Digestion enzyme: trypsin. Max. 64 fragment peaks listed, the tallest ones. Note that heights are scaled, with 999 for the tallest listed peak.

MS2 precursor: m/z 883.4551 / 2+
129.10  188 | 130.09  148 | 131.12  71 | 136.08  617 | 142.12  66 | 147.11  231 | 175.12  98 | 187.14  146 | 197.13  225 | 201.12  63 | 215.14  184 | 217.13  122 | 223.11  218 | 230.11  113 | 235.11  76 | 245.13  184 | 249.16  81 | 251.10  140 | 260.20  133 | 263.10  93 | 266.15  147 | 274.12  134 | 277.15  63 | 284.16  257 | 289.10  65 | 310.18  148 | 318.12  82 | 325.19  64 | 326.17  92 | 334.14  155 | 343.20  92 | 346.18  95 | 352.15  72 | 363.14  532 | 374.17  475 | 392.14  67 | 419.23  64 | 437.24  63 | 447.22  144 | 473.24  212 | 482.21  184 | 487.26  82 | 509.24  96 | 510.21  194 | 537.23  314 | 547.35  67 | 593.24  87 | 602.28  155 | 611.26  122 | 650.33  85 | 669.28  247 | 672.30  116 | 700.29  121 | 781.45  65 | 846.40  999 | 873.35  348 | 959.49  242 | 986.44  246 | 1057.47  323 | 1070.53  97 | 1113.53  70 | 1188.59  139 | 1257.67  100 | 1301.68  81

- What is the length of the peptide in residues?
  Length: 14 residues.

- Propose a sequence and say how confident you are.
  #1 LTSYLTQLPFEYYK: 99%

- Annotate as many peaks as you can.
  {"846.40": "y6", "136.08": "imm Y", "374.17": "int PFE", "537.23": "int PFEY", "284.16": "b3-H2O", "959.49": "y7", "147.11": "y1", "197.13": "b2-H2O", "473.24": "y3", "129.10": "y1-H2O", "215.14": "b2", "334.14": "int TSY-H2O", "602.28": "y4", "310.18": "y2", "130.09": "y1-NH3", "187.14": "a2", "447.22": "b4-H2O", "1188.59": "y9", "700.29": "int PFEYY", "1070.53": "y8-NH3", "343.20": "int LTQ", "487.26": "int LPFE", "1301.68": "y10", "352.15": "int TSY", "325.19": "int LTQ-H2O"}

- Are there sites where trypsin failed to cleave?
  None present.

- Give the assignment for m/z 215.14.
  The peak at m/z 215.14 is b2: the first 2 residues (LT), charge 1+.

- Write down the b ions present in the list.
  b2.

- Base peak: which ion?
  Ion y6 is the peak at m/z 846.40: the last 6 residues (PFEYYK), charge 1+.